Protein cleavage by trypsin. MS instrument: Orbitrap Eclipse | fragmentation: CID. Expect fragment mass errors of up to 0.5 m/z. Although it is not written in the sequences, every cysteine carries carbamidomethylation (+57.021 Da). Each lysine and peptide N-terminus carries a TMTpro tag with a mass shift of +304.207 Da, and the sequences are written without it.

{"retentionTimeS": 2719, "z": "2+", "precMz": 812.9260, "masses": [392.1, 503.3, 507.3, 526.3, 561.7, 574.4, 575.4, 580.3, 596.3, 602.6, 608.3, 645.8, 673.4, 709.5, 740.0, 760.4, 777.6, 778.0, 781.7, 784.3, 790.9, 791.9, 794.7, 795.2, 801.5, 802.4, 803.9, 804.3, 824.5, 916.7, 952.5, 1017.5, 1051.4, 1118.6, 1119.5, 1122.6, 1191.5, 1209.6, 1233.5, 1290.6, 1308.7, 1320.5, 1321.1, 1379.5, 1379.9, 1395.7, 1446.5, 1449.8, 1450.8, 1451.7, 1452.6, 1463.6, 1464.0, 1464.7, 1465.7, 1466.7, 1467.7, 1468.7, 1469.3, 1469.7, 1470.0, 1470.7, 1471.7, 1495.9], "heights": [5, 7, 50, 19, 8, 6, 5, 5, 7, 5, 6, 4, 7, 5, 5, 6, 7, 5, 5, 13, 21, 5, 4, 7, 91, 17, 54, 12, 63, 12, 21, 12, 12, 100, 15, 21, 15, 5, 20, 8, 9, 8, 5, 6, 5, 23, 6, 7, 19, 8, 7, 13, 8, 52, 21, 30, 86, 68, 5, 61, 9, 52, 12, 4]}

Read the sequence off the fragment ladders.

The precursor sits at m/z 812.9260 with charge 2+, so the neutral mass is 1623.837 Da.

y series, read from the C-terminus, beginning at water plus a proton (19.018):
y 503.3: +484.3 = a stretch that the mass alone does not identify
y 574.4: +71.1 = A
y 673.4: +99.0 = V
y 801.5: +128.1 = Q
y 916.7: +115.2 = D
y 1017.5: +100.8 = T
y 1118.6: +101.1 = T
y 1233.5: +114.9 = D
The last y ion falls 391.3 short of MH+, which corresponds to S with the terminal +304.21

b series from the N-terminal end, starting value H+ (1.007):
b2 507.3: +506.3 = tentatively A + M, or D + S, or T + T, after taking off the terminal +304.21, order unknown
b4 709.5: +202.2 = tentatively A + M, or D + S, or T + T, order unknown
b5 824.5: +115.0 = D
b6 952.5: +128.0 = Q
b7 1051.4: +98.9 = V
b8 1122.6: +71.2 = A
b9 1209.6: +87.0 = S
b10 1308.7: +99.1 = V
b12 1450.8: +142.1 = possibly A + A
Gap from the last b ion to MH+ - H2O: 156.0 = R

Together the steps give SDTTDQVASV[gap 142.1]R, with each open stretch written as its mass.

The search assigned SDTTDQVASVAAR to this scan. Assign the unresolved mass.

The gap of 142.1 is AA, calculated 142.074.
Peptide mass: 1623.839 Da (calculated).

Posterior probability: 0.99
Fragment assignments: 503.3 -> y5 | 507.3 -> b2 | 574.4 -> y6 | 580.3 -> a3 | 673.4 -> y7 | 709.5 -> b4 | 801.5 -> y8 | 802.4 -> y8 isotope | 803.9 -> p-H2O++ | 824.5 -> b5 | 916.7 -> y9 | 952.5 -> b6 | 1017.5 -> y10 | 1051.4 -> b7 | 1118.6 -> y11 | 1119.5 -> y11 isotope | 1122.6 -> b8 | 1191.5 -> b9-H2O | 1209.6 -> b9 | 1233.5 -> y12 | 1290.6 -> b10-H2O | 1308.7 -> b10 | 1450.8 -> b12 | 1451.7 -> b12 isotope